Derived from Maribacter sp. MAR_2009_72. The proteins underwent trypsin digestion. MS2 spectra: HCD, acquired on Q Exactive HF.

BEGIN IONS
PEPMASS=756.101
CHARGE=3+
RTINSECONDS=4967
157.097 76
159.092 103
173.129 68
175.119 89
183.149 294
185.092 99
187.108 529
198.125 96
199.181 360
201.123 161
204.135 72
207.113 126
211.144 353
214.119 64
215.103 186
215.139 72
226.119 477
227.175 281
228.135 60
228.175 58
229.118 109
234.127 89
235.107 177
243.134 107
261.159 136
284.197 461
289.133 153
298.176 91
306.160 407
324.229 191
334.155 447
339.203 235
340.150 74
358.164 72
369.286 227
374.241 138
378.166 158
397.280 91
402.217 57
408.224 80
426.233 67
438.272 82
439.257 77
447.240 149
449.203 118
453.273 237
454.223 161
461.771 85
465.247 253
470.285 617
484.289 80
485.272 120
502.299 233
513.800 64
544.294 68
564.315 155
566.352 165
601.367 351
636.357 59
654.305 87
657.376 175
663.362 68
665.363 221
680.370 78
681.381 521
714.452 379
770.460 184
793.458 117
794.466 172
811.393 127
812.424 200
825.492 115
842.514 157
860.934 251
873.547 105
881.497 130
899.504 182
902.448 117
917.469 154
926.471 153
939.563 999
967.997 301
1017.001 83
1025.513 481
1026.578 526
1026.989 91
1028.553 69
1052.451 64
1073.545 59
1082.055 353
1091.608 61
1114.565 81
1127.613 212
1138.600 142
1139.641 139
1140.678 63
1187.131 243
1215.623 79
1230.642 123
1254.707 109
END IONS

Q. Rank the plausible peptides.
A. {"WFLPLLELDISPQLVQNIK": "almost certain, 99%"}

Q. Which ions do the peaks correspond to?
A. 374.241 -> y3 | 502.299 -> y4 | 601.367 -> y5 | 714.452 -> y6 | 842.514 -> y7 | 939.563 -> y8 | 470.285 -> y8 2+ | 513.800 -> y9 2+ | 1254.707 -> y11 | 334.155 -> b2 | 447.240 -> b3 | 544.294 -> b4 | 657.376 -> b5 | 770.460 -> b6 | 899.504 -> b7 | 1127.613 -> b9 | 484.289 -> y4-H2O | 485.272 -> y4-NH3 | 825.492 -> y7-NH3 | 461.771 -> y8-NH3 2+ | 881.497 -> b7-H2O | 306.160 -> a2 | 298.176 -> int ISP | 324.229 -> int LPL | 339.203 -> int PQL | 340.150 -> int ELD-H2O | 358.164 -> int ELD | 426.233 -> int ISPQ | 438.272 -> int PQLV | 453.273 -> int PLLE | 566.352 -> int PLLEL | 680.370 -> int PQLVQN | 681.381 -> int PLLELD | 159.092 -> immonium W
Likely co-fragmented peptide: LLGIPQLDAETSTNFTVGFGGK, 3+, precursor 755.73. Ions: 204.135 -> y2 | 227.175 -> b2 | 284.197 -> b3 | 397.280 -> b4 | 408.224 -> y4 | 465.247 -> y5 | 564.315 -> y6 | 665.363 -> y7 | 926.471 -> y9